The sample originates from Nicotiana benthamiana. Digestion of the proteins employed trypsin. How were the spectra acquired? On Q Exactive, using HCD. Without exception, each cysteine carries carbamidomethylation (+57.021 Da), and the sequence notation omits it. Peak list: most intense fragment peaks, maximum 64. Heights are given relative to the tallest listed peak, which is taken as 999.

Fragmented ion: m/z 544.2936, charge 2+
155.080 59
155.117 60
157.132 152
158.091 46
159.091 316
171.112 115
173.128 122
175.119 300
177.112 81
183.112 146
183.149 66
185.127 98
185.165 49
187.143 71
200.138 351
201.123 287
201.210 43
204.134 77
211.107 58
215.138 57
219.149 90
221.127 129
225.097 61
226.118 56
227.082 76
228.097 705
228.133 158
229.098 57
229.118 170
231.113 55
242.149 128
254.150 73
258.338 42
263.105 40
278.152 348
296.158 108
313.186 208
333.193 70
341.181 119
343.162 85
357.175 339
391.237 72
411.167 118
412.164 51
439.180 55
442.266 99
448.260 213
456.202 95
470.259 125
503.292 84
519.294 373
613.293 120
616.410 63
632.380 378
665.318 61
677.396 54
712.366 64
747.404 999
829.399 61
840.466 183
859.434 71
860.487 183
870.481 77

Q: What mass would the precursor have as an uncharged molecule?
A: From (m/z − 1.00728) × 2 we get 1086.573 Da.

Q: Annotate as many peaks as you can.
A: 157.132 -> internal IA-CO; 171.112 -> internal GI; 185.127 -> internal IA; 200.138 -> internal NI-CO; 201.123 -> internal ID-CO; 228.097 -> b2; 228.133 -> internal NI; 229.118 -> internal ID; 242.149 -> internal IAG; 278.152 -> y2; 313.186 -> a3; 341.181 -> b3; 343.162 -> internal NID; 357.175 -> internal DIAG; 391.237 -> y3; 439.180 -> b4-NH3; 448.260 -> y4; 519.294 -> y5; 632.380 -> y6; 747.404 -> y7; 860.487 -> y8

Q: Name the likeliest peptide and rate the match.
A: (+42.01)-ANIDIAGIMK (confident, 99%)

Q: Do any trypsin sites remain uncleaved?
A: Zero missed sites.

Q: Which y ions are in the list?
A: y2, y3, y4, y5, y6, y7 and y8.

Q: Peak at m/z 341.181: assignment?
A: The ion b3 accounts for m/z 341.181: the first 3 residues (ANI), charge 1+.